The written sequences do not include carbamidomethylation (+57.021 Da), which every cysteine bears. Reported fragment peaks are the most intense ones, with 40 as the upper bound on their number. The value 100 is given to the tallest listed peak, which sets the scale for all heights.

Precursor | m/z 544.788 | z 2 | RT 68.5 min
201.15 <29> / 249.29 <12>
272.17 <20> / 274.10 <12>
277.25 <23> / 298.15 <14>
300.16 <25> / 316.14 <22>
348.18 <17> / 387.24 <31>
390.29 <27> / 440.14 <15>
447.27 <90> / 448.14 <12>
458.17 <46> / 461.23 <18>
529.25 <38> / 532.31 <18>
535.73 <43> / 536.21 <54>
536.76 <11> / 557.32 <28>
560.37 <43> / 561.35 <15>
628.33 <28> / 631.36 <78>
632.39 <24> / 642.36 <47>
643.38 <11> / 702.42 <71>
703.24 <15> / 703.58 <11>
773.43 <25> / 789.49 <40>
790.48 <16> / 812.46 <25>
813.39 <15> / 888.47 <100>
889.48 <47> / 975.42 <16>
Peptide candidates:
- LSDAAAIGGWK - 99%
PTMs: none; Theoretical neutral mass: 1087.5662 Da; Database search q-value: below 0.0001; Protein match: Uncharacterized protein (AB1Y20_018625, A0AB34JNS2); Position in protein: 153-163; Protein's organism: Prymnesium parvum; Observed mass: 1087.561 Da; Order not fixed by the main ion series: G9-K11
What each peak is:
mz,ion
201.15,b2
298.15,b3-H2O
316.14,b3
387.24,b4
390.29,y3
440.14,b5-H2O
447.27,y4
448.14,y4 13C
458.17,b5
529.25,b6
536.21,precursor-H2O^2+
560.37,y5
561.35,y5 13C
631.36,y6
632.39,y6 13C
642.36,b7
643.38,b7 13C
702.42,y7
703.24,y7 13C
773.43,y8
888.47,y9
889.48,y9 13C
975.42,y10

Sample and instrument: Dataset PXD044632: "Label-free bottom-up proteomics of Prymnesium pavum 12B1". The specimen is from Prymnesium parvum. The sample: strain: 12B1; material: lyophilized cell pellet; extract: tryptic peptides (urea/SDS lysate). The peptides result from digestion with trypsin. Instrument: Orbitrap Fusion, CID. Fragment m/z values are accurate only to about 0.5.